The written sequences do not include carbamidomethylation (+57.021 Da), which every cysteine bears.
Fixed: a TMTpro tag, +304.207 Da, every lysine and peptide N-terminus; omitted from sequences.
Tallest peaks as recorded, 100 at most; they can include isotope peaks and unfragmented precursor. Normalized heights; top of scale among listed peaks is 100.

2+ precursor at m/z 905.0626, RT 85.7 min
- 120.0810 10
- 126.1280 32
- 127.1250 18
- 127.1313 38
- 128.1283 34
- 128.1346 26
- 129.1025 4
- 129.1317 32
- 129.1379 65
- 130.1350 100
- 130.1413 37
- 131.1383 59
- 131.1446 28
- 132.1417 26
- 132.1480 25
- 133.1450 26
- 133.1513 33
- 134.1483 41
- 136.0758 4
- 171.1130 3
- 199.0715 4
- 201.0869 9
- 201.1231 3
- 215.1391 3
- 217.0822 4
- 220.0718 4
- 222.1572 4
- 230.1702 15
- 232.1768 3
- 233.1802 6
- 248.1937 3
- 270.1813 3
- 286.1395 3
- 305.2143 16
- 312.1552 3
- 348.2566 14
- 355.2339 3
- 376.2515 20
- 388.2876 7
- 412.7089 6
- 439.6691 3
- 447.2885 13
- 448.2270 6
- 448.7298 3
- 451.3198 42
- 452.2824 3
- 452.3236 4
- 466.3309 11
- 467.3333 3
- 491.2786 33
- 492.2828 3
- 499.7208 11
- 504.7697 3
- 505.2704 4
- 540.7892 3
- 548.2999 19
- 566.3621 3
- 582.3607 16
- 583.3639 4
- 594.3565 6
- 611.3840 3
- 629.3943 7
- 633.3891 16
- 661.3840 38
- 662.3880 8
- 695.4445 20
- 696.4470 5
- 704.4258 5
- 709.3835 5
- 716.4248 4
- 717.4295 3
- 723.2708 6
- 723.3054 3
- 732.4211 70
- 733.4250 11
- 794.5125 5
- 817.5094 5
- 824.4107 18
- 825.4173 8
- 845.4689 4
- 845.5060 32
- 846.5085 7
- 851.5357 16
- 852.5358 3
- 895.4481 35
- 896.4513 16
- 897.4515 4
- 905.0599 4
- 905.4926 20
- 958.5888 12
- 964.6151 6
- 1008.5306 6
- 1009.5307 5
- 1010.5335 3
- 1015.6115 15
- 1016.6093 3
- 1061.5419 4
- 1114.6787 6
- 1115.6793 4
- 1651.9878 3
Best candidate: ADGLAIIGVLMK
How sure: very high
PTMs: only the fixed ones | Chemical formula: C70[13C]14H147N15[15N]4O21S | Matched intensity: 78% | Cleavages seen: 11 of 11 | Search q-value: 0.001 | Species: Rattus norvegicus | Precursor neutral mass: 1808.111 Da
Assigned peaks:
  130.1350 reporter ion
  732.4211 b5
  129.1379 reporter ion
  131.1383 reporter ion
  451.3198 y1
  134.1483 reporter ion
  661.3840 b4
  127.1313 reporter ion
  130.1413 reporter ion
  128.1283 reporter ion
  491.2786 b2
  133.1513 reporter ion
  126.1280 reporter ion
  129.1317 reporter ion
  845.5060 b6
  131.1446 reporter ion
  132.1417 reporter ion
  128.1346 reporter ion
  133.1450 reporter ion
  132.1480 reporter ion
  376.2515 b1
  695.4445 y3
  548.2999 b3
  127.1250 reporter ion
  582.3607 y2
  851.5357 y5
  305.2143 whole tag
  633.3891 a4
  1015.6115 b8
  348.2566 a1
  958.5888 b7
  733.4250 b5 isotope
  662.3880 b4 isotope
  846.5085 b6 isotope
  964.6151 y6
  1114.6787 b9
  704.4258 a5
  817.5094 a6
  794.5125 y4
  696.4470 y3 isotope
  583.3639 y2 isotope
  905.0599 prec++
  452.3236 y1 isotope
  1115.6793 b9 isotope
  492.2828 b2 isotope
  1016.6093 b8 isotope
  286.1395 int. DGL
  270.1813 int. IGV
  852.5358 y5 isotope
  566.3621 y8-NH3++
  355.2339 int. GLAI
  171.1130 int. GL

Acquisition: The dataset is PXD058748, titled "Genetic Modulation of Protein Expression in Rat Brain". Material from Rattus norvegicus was analysed. Sample details: material: whole brain. The sample was digested using trypsin. The peptide ions were fragmented by HCD; the mass spectrometer was Orbitrap Fusion.